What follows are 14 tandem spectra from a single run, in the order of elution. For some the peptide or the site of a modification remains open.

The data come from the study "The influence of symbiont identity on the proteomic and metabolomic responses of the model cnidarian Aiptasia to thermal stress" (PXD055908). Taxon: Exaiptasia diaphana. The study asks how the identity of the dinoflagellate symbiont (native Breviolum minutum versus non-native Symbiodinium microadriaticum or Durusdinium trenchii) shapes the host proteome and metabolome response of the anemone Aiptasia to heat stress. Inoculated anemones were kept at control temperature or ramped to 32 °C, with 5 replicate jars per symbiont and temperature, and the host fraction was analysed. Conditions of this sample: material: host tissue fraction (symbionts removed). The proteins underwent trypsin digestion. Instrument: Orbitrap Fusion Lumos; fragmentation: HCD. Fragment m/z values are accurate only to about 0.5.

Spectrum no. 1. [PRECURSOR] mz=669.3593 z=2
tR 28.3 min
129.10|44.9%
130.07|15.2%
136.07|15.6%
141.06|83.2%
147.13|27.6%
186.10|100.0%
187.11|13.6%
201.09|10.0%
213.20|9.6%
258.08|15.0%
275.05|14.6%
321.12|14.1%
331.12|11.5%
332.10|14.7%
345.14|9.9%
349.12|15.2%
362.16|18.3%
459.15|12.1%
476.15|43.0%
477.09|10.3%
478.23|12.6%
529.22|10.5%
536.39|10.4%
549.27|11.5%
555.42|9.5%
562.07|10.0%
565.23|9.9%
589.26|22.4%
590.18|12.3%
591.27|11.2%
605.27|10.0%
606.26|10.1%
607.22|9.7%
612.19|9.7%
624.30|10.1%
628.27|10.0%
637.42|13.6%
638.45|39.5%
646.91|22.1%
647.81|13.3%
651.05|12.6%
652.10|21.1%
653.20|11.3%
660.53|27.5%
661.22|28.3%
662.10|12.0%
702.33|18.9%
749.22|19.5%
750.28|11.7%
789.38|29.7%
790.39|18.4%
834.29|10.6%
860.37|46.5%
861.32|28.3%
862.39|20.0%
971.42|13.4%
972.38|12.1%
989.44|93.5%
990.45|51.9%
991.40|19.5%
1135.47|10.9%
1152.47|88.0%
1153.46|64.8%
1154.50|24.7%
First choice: [Carbamidomethyl]-KYEASLINSQK, 85%; or something unlisted, 15%
Modified residues: carbamidomethylation on the N-terminus
Backbone bonds with an ion: 10 of 10
Taxon: Exaiptasia diaphana
Precursor neutral mass: 1336.704 Da
Residues the ladder does not order: none
Annotated peaks:
ion	m/z
y1-H2O	129.10
imm Y	136.07
y1	147.13
b1	186.10
y2-NH3	258.08
y2	275.05
a2	321.12
b2-H2O	331.12
b2-NH3	332.10
y3-NH3	345.14
b2	349.12
y3	362.16
y4-NH3	459.15
y4	476.15
y4 isotope	477.09
b3	478.23
b4	549.27
y5	589.26
precursor-H2O^2	660.53
y6	702.33
b6	749.22
b6 isotope	750.28
y7	789.38
y7 isotope	790.39
y8	860.37
y8 isotope	861.32
y9-H2O	971.42
y9	989.44
y9 isotope	990.45
y10-NH3	1135.47
y10	1152.47
y10 isotope	1153.46

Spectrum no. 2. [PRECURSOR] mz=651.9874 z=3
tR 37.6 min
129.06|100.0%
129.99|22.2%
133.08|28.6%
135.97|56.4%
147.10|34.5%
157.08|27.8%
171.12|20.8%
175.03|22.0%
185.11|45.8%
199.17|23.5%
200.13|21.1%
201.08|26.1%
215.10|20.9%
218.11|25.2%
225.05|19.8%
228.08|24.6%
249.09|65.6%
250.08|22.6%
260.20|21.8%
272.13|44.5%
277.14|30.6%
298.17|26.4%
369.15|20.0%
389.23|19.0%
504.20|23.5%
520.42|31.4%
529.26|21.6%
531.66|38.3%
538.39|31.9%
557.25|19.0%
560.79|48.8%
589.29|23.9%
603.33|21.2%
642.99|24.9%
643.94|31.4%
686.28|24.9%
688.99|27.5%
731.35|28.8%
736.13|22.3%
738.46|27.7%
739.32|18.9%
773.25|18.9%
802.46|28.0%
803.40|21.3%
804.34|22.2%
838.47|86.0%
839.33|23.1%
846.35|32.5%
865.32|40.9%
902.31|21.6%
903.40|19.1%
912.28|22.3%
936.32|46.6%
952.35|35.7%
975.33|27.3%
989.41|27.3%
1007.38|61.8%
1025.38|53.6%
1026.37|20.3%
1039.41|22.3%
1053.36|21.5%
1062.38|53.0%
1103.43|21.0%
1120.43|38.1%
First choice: [Carbamidomethyl]-SKGNLESQTSEM[Oxidation]SIEIK, 35%; or SKGNLE[Carbamidomethyl]SQTSEM[Oxidation]SIEIK, 10%; or SK[Carbamidomethyl]GNLESQTSEM[Oxidation]SIEIK, 5%; or something unlisted, 50%
Precursor neutral mass: 1952.940 Da
Annotated peaks for the leading candidate:
ion	m/z
y1-H2O	129.06
y1	147.10
y2	260.20
y3	389.23
a5	529.26
b5	557.25
y5	589.29
b6	686.28
y6	736.13
b7	773.25
y7	865.32
y8	952.35
y9	1053.36

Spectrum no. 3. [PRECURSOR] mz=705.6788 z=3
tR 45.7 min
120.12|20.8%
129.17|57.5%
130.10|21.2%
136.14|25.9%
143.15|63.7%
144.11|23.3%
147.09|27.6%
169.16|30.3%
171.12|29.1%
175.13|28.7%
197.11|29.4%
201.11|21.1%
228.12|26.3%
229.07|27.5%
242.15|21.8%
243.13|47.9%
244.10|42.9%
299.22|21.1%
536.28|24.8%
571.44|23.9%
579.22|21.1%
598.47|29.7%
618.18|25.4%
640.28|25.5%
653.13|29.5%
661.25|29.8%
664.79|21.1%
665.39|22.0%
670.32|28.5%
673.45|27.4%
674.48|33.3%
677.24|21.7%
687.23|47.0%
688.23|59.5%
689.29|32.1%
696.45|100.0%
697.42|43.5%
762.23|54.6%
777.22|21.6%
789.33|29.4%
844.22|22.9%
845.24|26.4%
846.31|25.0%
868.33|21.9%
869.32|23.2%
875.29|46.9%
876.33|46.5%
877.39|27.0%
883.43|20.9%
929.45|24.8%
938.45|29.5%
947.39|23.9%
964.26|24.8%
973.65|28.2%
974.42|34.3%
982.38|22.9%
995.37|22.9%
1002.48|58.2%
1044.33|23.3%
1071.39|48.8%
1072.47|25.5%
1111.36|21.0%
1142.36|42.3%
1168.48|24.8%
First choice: [Carbamidomethyl]-LDEDKDAVTPVITNEAGDR, 10%; or LDE[Carbamidomethyl]DKDAVTPVITNEAGDR, 10%; or LDED[Carbamidomethyl]KDAVTPVITNEAGDR, 10%; or LDEDKD[Carbamidomethyl]AVTPVITNEAGDR, 5%; or something unlisted, 65%
Precursor neutral mass: 2114.015 Da
Annotated peaks for the leading candidate:
ion	m/z
a1	143.15
b1	171.12
y1	175.13
y10^2	536.28
b10^2	571.44
b5-H2O	640.28
y6	661.25
b12^2	677.24
y7	762.23
b7	844.22
y8	875.29
y9	974.42
b9	1044.33
y10	1071.39
y10 isotope	1072.47

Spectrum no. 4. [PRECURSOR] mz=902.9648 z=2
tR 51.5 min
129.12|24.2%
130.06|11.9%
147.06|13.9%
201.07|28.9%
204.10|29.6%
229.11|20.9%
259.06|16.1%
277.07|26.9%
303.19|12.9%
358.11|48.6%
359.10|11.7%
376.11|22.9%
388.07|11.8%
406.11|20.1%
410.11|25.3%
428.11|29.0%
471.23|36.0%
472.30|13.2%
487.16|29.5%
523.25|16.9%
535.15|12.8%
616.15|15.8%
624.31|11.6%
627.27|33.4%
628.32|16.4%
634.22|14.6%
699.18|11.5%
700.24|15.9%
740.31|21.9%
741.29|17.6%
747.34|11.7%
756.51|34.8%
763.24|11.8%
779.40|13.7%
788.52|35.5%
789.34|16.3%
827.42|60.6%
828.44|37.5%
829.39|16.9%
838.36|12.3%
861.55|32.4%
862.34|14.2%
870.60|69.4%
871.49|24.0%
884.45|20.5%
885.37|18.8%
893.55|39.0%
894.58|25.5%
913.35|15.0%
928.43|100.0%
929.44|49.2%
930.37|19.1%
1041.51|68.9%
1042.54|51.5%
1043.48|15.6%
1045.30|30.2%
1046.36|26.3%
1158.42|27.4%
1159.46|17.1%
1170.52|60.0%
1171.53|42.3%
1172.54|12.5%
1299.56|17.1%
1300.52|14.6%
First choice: EVM[Oxidation]EEELTSLRPAVGK selected as M+1, 99%
Modified residues: oxidation on M3
Backbone bonds with an ion: 13 of 15
Taxon: Exaiptasia diaphana
Precursor neutral mass: 1803.915 Da (M+1 peak)
Residues the ladder does not order: E1-V2, P12-A13
Annotated peaks:
ion	m/z
y1	147.06
a2	201.07
y2	204.10
b2	229.11
y3	303.19
b3-H2O	358.11
b3-H2O isotope	359.10
b3	376.11
y5	471.23
y5 isotope	472.30
b4-H2O	487.16
b5-H2O	616.15
y6	627.27
y6 isotope	628.32
b5	634.22
y7	740.31
b6	763.24
y14^2	788.52
y8	827.42
y8 isotope	828.44
precursor-H2O^2	893.55
y9	928.43
y9 isotope	929.44
y10	1041.51
y10 isotope	1042.54
y11	1170.52
y11 isotope	1171.53
y12	1299.56
y12 isotope	1300.52

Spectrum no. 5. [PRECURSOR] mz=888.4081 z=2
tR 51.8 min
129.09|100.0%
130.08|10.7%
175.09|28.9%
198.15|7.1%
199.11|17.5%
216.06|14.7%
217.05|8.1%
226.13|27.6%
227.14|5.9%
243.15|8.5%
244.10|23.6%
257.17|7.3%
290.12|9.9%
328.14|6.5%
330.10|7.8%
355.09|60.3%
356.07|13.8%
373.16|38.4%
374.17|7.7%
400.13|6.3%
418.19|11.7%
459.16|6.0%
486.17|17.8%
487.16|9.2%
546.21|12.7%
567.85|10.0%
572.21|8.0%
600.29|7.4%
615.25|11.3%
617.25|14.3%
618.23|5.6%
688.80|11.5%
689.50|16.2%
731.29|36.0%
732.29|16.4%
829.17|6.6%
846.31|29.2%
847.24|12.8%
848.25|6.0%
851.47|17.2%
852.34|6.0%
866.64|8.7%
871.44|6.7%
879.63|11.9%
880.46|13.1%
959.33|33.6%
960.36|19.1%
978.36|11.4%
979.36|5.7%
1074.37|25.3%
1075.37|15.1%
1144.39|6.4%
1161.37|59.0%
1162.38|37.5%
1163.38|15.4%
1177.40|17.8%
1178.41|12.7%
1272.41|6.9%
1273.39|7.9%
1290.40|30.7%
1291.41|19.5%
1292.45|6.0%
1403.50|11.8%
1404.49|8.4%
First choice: [Carbamidomethyl]-VSELESDLDNAQQDR, 70%; or something unlisted, 30%
Precursor neutral mass: 1774.802 Da
Annotated peaks:
ion	m/z
a1	129.09
y1	175.09
a2	216.06
b2-H2O	226.13
b2	244.10
y2	290.12
b3-H2O	355.09
b3-H2O isotope	356.07
b3	373.16
b3 isotope	374.17
y3-H2O	400.13
y3	418.19
b4	486.17
y4	546.21
y10-H2O^2	572.21
y5-NH3	600.29
b5	615.25
y5	617.25
y5 isotope	618.23
y6	731.29
y6 isotope	732.29
y7-NH3	829.17
y7	846.31
y7 isotope	847.24
precursor-H2O^2	879.63
y8	959.33
y8 isotope	960.36
y9	1074.37
y9 isotope	1075.37
y10-NH3	1144.39
y10	1161.37
y10 isotope	1162.38
y11-H2O	1272.41
y11-NH3	1273.39
y11	1290.40
y11 isotope	1291.41
y12	1403.50
y12 isotope	1404.49

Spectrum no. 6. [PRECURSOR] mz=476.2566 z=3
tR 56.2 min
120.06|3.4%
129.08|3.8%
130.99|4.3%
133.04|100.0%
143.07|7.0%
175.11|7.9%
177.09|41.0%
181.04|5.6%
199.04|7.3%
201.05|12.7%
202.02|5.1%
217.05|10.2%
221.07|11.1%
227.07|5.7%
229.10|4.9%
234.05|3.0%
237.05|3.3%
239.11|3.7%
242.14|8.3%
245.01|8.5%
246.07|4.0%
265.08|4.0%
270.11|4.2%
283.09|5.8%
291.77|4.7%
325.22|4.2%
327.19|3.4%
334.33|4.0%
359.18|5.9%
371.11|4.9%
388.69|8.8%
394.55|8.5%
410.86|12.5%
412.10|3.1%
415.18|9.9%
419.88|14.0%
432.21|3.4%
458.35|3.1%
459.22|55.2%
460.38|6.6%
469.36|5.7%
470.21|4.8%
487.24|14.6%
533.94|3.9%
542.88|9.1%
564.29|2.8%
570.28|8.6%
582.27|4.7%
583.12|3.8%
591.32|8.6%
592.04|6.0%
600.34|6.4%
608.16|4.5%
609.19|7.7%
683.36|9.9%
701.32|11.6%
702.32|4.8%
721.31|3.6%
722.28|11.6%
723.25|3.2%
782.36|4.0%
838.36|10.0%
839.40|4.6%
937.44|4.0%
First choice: EDPFVHTIQIAR selected as M+1, 99%
Modified residues: none
Backbone bonds with an ion: 9 of 11
Taxon: Exaiptasia diaphana
Precursor neutral mass: 1425.748 Da (M+1 peak)
Residues the ladder does not order: E1-D2, I10-A11
Annotated peaks:
ion	m/z
imm F	120.06
y1	175.11
a2	217.05
b2-H2O	227.07
y2-NH3	229.10
b2	245.01
y3	359.18
y10^3	394.55
y7-H2O^2	410.86
y7^2	419.88
y4	487.24
y9^2	542.88
b5-H2O	570.28
y5	600.34
y6-H2O	683.36
y6	701.32
y6 isotope	702.32
y7	838.36
y7 isotope	839.40
y8	937.44

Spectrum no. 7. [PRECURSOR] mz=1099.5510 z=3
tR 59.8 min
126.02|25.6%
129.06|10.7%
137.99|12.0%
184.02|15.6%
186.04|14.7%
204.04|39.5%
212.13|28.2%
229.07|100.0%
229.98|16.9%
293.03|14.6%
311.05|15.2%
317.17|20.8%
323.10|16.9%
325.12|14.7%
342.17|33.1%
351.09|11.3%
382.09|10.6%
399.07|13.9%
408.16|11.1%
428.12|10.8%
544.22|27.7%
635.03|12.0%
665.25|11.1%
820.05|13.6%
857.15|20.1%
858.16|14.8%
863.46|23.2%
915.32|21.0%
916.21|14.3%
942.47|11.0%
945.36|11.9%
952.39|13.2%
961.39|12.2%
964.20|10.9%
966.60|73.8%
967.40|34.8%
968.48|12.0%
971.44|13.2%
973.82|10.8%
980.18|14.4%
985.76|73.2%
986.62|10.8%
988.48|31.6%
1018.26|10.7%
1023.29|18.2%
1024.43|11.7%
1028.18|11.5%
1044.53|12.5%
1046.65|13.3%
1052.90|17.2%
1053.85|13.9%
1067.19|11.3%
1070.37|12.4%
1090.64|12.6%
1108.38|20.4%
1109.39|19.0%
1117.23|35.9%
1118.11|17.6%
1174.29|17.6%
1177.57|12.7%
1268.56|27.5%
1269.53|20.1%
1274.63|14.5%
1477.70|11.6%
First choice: NNIGPGPVSNIQESYSGQNAPTGRPTDVQIGK selected as M+1, 90%
Modified residues: none
Backbone bonds with an ion: 15 of 31
Taxon: Exaiptasia diaphana
Precursor neutral mass: 3295.631 Da (M+1 peak)
Residues the ladder does not order: P5-G6, P7-I11, G17-A20, P21-T22, G23-D27, V28-Q29, G31-K32
Annotated peaks:
ion	m/z
y1-H2O	129.06
y2-H2O	186.04
y2	204.04
b2	229.07
y3	317.17
b3-NH3	325.12
b3	342.17
b4-NH3	382.09
b4	399.07
y4-NH3	428.12
y5	544.22
y12^2	635.03
y16^2	820.05
y17^2	863.46
y26^3	915.32
y18^2	945.36
y28^3	966.60
y29^3	985.76
y19^2	988.48
y30^3	1023.29
y20^2	1052.90
y10	1070.37
y21^2	1117.23
y12 or b25^2	1268.56
y29^2	1477.70

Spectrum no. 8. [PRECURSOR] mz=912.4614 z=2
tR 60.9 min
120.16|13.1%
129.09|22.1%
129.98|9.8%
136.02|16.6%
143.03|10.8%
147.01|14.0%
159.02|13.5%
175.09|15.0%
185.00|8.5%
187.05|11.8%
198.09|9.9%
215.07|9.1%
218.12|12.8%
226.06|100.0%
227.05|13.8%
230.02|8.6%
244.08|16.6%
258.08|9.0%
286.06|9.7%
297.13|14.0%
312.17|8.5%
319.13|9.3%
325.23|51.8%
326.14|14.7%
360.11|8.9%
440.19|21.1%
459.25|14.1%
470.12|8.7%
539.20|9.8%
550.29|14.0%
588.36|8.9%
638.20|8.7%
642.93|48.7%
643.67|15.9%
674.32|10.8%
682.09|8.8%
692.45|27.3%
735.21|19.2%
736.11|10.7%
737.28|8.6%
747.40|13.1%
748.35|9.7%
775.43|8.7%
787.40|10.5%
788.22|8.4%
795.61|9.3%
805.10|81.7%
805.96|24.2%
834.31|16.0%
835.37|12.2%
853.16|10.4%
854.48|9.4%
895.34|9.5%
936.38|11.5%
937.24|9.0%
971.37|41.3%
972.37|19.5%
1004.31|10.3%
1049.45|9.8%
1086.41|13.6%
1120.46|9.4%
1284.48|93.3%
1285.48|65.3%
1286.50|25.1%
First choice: DVPQVPTDHVFEVNAR selected as M+1, 99%
Modified residues: none
Backbone bonds with an ion: 13 of 15
Precursor neutral mass: 1822.908 Da (M+1 peak)
Residues the ladder does not order: P6-T7, N14-A15
Annotated peaks:
ion	m/z
imm F	120.16
y1	175.09
a2	187.05
b2	215.07
b3	312.17
y3	360.11
b4	440.19
y4	459.25
b5	539.20
y5	588.36
y11^2	642.93
y12^2	692.45
y6	735.21
y6 isotope	736.11
y14^2	805.10
y7	834.31
y15^2	854.48
y8	971.37
y9	1086.41
y11	1284.48
y11 isotope	1285.48

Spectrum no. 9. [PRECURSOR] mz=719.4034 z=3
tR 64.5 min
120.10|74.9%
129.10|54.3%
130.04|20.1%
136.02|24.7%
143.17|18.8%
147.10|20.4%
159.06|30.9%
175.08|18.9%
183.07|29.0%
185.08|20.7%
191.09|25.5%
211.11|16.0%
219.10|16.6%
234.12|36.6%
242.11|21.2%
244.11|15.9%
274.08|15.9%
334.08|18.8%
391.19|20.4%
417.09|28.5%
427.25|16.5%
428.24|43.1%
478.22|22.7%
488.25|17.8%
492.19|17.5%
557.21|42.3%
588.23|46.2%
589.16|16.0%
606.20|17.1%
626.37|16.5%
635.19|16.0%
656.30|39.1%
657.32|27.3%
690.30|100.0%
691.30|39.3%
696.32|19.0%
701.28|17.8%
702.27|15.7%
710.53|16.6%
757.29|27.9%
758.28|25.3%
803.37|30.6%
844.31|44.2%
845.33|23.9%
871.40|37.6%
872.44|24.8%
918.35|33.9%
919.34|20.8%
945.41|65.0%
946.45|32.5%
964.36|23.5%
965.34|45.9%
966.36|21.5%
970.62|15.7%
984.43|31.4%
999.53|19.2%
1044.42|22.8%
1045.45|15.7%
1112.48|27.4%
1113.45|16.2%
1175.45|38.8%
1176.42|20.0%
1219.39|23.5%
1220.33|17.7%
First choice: KIAAD[Carbamidomethyl]TTLLQVTSTVEPVGR, 70%; or something unlisted, 30%
Precursor neutral mass: 2155.188 Da
Annotated peaks:
ion	m/z
y1	175.08
b2	242.11
y4	428.24
y5	557.21
b11^2	606.20
y6	656.30
y7	757.29
y8	844.31
y8 isotope	845.33
b8	871.40
b8 isotope	872.44
y9	945.41
y9 isotope	946.45
b9	984.43
y10	1044.42
y10 isotope	1045.45
b10	1112.48
b10 isotope	1113.45

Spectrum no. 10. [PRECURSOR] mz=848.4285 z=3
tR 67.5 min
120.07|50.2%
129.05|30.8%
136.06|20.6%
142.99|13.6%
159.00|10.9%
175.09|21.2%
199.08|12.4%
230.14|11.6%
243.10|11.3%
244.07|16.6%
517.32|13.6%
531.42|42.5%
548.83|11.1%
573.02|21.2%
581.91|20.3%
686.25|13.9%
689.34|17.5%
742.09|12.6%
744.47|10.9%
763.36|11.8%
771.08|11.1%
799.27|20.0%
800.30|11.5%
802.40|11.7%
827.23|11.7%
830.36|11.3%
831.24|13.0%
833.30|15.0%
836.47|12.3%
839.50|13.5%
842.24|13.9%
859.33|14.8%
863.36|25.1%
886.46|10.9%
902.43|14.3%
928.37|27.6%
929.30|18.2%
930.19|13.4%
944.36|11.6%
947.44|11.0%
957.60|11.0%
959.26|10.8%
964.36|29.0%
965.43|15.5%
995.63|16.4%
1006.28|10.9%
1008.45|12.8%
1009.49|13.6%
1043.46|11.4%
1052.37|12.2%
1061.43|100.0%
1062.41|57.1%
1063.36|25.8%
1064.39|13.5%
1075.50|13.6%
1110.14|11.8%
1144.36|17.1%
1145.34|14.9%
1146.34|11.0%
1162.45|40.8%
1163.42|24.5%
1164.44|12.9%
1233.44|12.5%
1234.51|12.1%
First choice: KDEAELLEFSFATPTSSGDTIKR selected as M+1, 99%
Modified residues: none
Backbone bonds with an ion: 12 of 22
Precursor neutral mass: 2542.264 Da (M+1 peak)
Residues the ladder does not order: K1-D2, E3-L6, S10-F11, A12-T13, G18-D19, T20-K22
Annotated peaks:
ion	m/z
imm F	120.07
y1	175.09
b2	244.07
y4	517.32
y10^2	531.42
b6	686.25
y6	689.34
b7	799.27
b7 isotope	800.30
precursor-H2O^3	842.24
y8	863.36
b8	928.37
b8 isotope	929.30
y9	964.36
y9 isotope	965.43
y10-H2O	1043.46
y10	1061.43
y10 isotope	1062.41
b9	1075.50
b10 or y11	1162.45
y12	1233.44
y12 isotope	1234.51

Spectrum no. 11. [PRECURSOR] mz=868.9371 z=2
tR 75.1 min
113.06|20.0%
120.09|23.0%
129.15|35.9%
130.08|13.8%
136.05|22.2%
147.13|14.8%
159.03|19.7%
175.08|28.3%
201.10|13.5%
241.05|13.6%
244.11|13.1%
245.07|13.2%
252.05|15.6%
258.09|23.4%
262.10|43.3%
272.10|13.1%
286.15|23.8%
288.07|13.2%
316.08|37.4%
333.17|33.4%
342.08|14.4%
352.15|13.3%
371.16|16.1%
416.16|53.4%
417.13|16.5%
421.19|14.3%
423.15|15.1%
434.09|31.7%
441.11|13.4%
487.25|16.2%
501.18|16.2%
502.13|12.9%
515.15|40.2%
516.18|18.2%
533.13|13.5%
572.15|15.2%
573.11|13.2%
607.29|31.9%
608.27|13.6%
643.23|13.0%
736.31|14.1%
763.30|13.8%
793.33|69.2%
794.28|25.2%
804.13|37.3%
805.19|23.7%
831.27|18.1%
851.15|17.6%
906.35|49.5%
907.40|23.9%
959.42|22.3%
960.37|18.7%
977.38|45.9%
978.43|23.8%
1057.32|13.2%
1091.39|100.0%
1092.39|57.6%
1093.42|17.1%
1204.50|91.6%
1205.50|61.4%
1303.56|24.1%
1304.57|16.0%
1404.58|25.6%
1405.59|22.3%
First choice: [Carbamidomethyl]-M[Oxidation]GATVLNALGEGEFVR, 30%; or something unlisted, 70%
Precursor neutral mass: 1735.860 Da
Annotated peaks:
ion	m/z
imm F	120.09
y1	175.08
b2-H2O	244.11
b2	262.10
b3	333.17
b4-H2O	416.16
b4-H2O isotope	417.13
y3	421.19
b4	434.09
b5-H2O	515.15
b5-H2O isotope	516.18
b5	533.13
y5	607.29
y5 isotope	608.27
y6	736.31
y7	793.33
y7 isotope	794.28
b8	831.27
y8	906.35
y8 isotope	907.40
y9-H2O	959.42
y9	977.38
y9 isotope	978.43
y10	1091.39
y10 isotope	1092.39
y11	1204.50
y11 isotope	1205.50
y12	1303.56
y12 isotope	1304.57
y13	1404.58
y13 isotope	1405.59

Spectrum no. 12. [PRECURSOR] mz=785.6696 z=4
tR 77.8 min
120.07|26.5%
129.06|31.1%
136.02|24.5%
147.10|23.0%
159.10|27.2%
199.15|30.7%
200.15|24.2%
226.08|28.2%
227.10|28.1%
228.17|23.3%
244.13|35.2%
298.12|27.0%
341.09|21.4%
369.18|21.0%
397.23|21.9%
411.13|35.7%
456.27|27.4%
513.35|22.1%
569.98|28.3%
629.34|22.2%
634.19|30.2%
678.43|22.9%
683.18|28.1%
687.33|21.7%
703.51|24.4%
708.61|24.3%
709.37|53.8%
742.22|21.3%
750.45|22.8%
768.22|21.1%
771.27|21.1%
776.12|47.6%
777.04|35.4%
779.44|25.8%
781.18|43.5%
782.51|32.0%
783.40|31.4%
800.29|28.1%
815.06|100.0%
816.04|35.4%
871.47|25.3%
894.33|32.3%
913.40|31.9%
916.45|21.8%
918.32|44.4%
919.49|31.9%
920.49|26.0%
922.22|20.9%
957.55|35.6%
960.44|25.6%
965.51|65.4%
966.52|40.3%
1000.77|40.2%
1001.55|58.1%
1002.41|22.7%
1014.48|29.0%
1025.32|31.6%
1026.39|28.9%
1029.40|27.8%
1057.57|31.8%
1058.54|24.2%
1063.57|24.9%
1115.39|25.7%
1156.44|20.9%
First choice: ILAVENC[Carbamidomethyl]PQIASTLPNEDKESLLM[Oxidation]PIVK selected as M+1, 99%
Modified residues: carbamidomethylation on C7 and oxidation on M24
Backbone bonds with an ion: 13 of 27
Taxon: Exaiptasia diaphana
Precursor neutral mass: 3138.649 Da (M+1 peak)
Residues the ladder does not order: I1-A3, E5-C7, P8-Q9, P15-N16, E17-E20, S21-M24, P25-V27
Annotated peaks:
ion	m/z
y1-H2O	129.06
y1	147.10
a2	199.15
b3	298.12
b4	397.23
y4	456.27
b10^2	569.98
y12^2	709.37
precursor-H2O^4	781.18
b7	800.29
y14^2	815.06
y15^2	871.47
y8	916.45
y16^2	922.22
y17^2	965.51
b9	1025.32
y19^2	1057.57

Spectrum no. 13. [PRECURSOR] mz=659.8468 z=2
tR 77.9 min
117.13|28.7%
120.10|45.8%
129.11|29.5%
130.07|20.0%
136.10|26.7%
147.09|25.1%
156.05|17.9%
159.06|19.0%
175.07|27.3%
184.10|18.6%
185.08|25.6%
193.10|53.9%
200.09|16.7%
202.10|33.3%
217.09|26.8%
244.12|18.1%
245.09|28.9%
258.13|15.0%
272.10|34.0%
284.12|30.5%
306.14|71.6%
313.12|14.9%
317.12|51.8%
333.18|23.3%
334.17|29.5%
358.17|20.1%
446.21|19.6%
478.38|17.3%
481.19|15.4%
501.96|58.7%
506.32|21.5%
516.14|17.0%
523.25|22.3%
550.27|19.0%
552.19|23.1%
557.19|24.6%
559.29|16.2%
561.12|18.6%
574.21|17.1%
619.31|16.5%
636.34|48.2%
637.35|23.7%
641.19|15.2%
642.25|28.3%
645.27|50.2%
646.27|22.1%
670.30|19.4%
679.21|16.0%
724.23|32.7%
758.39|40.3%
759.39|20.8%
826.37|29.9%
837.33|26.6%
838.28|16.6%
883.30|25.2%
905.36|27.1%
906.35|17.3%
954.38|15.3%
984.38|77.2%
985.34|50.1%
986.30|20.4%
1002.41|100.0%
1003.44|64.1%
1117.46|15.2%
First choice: [Carbamidomethyl]-SGDPFIAQLWK, 70%; or something unlisted, 30%
Precursor neutral mass: 1317.679 Da
Annotated peaks:
ion	m/z
a1	117.13
imm F	120.10
y1-H2O	129.11
y1	147.09
imm W	159.06
b2-H2O	184.10
b2	202.10
b3	317.12
y2	333.18
y3	446.21
y8^2	501.96
y4-NH3	557.19
y9^2	559.29
b5	561.12
y4	574.21
y5	645.27
y5 isotope	646.27
y6	758.39
y6 isotope	759.39
y7	905.36
y7 isotope	906.35
y8	1002.41
y8 isotope	1003.44
y9	1117.46

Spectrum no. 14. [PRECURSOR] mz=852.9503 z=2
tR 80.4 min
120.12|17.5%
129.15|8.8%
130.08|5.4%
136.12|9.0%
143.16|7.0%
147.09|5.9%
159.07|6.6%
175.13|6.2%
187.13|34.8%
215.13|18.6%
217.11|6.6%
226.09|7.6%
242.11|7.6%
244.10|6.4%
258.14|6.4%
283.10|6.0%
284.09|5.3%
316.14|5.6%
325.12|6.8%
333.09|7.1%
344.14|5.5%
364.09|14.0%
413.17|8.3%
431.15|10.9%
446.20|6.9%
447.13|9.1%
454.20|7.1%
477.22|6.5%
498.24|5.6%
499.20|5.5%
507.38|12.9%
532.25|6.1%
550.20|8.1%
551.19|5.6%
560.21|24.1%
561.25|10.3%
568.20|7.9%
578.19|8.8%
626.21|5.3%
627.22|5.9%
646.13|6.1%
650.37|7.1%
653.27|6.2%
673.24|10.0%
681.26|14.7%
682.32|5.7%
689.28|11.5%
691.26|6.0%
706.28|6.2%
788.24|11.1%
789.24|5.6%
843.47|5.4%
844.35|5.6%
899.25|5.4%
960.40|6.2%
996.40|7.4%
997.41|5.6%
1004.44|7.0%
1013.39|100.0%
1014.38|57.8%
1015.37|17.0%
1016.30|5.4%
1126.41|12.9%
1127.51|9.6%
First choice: TITDFLPQVENIGEK selected as M+1, 99%
Modified residues: none
Backbone bonds with an ion: 8 of 14
Precursor neutral mass: 1703.886 Da (M+1 peak)
Residues the ladder does not order: T1-I2, T3-D4, P7-V9, E10-N11, G13-E14
Annotated peaks:
ion	m/z
imm F	120.12
y1-H2O	129.15
y1	147.09
a2	187.13
b2	215.13
y2-H2O	258.14
y3	333.09
b4-H2O	413.17
b4	431.15
y4	446.20
y9^2	507.38
a5	550.20
y5 or b5-H2O	560.21
b5	578.19
b6-H2O	673.24
y6	689.28
b6	691.26
y7 or b7	788.24
precursor-H2O^2	843.47
y9-NH3	996.40
y9	1013.39
y9 isotope	1014.38
y10	1126.41